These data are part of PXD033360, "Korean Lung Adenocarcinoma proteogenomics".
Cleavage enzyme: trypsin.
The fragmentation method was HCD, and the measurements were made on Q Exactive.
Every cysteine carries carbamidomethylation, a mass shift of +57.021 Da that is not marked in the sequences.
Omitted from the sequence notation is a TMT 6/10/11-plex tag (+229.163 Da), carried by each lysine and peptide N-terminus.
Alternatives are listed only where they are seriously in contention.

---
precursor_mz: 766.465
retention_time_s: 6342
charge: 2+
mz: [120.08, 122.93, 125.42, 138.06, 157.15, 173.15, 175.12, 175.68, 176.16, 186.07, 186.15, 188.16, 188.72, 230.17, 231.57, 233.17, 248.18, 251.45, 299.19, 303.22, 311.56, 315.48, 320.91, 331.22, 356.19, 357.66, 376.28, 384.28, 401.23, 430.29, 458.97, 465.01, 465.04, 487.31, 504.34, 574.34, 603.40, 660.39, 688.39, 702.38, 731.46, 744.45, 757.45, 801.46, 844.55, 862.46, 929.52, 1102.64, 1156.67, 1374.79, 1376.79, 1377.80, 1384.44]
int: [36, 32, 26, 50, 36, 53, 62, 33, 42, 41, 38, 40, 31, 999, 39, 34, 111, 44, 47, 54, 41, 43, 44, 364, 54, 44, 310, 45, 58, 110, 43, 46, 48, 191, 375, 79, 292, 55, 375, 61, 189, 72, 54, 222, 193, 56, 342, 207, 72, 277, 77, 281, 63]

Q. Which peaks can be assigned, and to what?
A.
cleaved tag 230.17
y(2) 504.34
b(5) 688.39
b(1) 331.22
b(7) 929.52
y(1) 376.28
y(3) 603.40
b(6) 801.46
y(8) 1102.64
y(5) 844.55
b(3) 487.31
y(4) 731.46
b(2) 430.29
b(4) 574.34
a(5) 660.39
a(1) 303.22
precursor-H2O++ 757.45
int. NIQ 356.19

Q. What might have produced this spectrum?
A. TVGSNIQVQK
Confidence: firm, 99%

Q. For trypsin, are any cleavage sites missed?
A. No, none.

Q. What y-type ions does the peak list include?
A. y1, y2, y3, y4, y5 and y8.

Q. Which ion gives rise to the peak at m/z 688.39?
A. The signal at m/z 688.39 corresponds to b(5), namely the first 5 residues (TVGSN), charge 1+.